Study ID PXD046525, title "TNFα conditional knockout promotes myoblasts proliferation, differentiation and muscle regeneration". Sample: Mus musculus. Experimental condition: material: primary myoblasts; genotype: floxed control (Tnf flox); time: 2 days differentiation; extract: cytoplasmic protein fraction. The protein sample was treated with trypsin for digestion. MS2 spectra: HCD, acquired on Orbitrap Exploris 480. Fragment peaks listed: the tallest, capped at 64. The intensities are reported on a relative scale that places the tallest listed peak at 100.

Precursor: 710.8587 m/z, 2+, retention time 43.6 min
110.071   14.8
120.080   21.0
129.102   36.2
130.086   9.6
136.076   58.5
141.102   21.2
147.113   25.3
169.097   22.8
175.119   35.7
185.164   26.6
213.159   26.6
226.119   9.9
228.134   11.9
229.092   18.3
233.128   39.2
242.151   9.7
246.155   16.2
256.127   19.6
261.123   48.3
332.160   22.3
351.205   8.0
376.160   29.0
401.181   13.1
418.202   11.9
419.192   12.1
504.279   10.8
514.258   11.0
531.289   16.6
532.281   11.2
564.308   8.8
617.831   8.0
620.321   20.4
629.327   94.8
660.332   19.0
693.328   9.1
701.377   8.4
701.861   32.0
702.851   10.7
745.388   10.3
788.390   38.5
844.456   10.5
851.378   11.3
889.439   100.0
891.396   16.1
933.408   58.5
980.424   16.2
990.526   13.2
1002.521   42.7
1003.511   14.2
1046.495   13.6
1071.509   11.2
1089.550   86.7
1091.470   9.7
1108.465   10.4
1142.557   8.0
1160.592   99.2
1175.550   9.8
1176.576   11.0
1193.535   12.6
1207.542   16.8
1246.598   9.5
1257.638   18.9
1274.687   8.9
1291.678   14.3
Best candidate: YPASLTQELQDR (firm)
Modified residues: none
Formula: C61H97N17O22
Calculated mass: 1419.6994 Da
Error: +2.4 ppm
Share of listed intensity explained: 60%
Bonds covered: 10 of 11
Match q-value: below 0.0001
Protein's organism: Mus musculus
Observed mass: 1419.703 Da
Residues whose order the peaks leave open: Q10-D11
Matched peaks:
110.071   14.8 "?"
120.080   21.0 "?"
129.102   36.2 "?"
130.086   9.6 "?"
136.076   58.5 "immonium Y"
141.102   21.2 "internal PA-CO"
147.113   25.3 "?"
169.097   22.8 "internal PA"
175.119   35.7 "y1"
185.164   26.6 "?"
213.159   26.6 "?"
226.119   9.9 "?"
228.134   11.9 "?"
229.092   18.3 "?"
233.128   39.2 "a2"
242.151   9.7 "internal LQ"
246.155   16.2 "?"
256.127   19.6 "internal PAS"
261.123   48.3 "b2"
332.160   22.3 "b3"
351.205   8.0 "?"
376.160   29.0 "?"
401.181   13.1 "b4-H2O"
418.202   11.9 "y3"
419.192   12.1 "b4"
504.279   10.8 "a5"
514.258   11.0 "?"
531.289   16.6 "y4"
532.281   11.2 "b5"
564.308   8.8 "?"
617.831   8.0 "?"
620.321   20.4 "y11-H2O^2+"
629.327   94.8 "y11^2+"
660.332   19.0 "y5"
693.328   9.1 "?"
701.377   8.4 "?"
701.861   32.0 "?"
702.851   10.7 "?"
745.388   10.3 "?"
788.390   38.5 "y6"
844.456   10.5 "?"
851.378   11.3 "?"
889.439   100.0 "y7"
891.396   16.1 "?"
933.408   58.5 "?"
980.424   16.2 "?"
990.526   13.2 "?"
1002.521   42.7 "y8"
1003.511   14.2 "b9"
1046.495   13.6 "?"
1071.509   11.2 "?"
1089.550   86.7 "y9"
1091.470   9.7 "?"
1108.465   10.4 "?"
1142.557   8.0 "?"
1160.592   99.2 "y10"
1175.550   9.8 "?"
1176.576   11.0 "?"
1193.535   12.6 "?"
1207.542   16.8 "?"
1246.598   9.5 "b11"
1257.638   18.9 "y11"
1274.687   8.9 "?"
1291.678   14.3 "?"